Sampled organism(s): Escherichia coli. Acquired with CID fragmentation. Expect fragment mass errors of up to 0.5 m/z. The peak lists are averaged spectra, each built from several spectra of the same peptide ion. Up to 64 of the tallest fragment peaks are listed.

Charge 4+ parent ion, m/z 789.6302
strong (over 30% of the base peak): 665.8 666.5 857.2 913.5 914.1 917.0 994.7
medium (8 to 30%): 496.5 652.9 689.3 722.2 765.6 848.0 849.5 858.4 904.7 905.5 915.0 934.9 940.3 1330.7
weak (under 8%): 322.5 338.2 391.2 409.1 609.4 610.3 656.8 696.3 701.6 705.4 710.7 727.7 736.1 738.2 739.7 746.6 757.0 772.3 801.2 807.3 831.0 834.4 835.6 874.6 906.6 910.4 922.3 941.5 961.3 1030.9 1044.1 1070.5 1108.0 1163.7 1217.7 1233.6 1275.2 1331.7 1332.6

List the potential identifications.
EHVPGLEILHTDEEIIPYEC[+57.0215]DGLSAYR
Certainty: 99%
Close rivals: none

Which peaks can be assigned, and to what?
b16^2 = 913.5; y11^2 = 665.8; b15^2 = 857.2; y6 = 666.5; b26^3 = 994.7; y11 = 1330.7; y4 = 496.5; b25^3 = 940.3; b15-18^2 = 848.0; b16-18^2 = 904.7; y11+i = 1331.7; y9 = 1070.5; y10 = 1233.6; y5 = 609.4; b13^2 = 736.1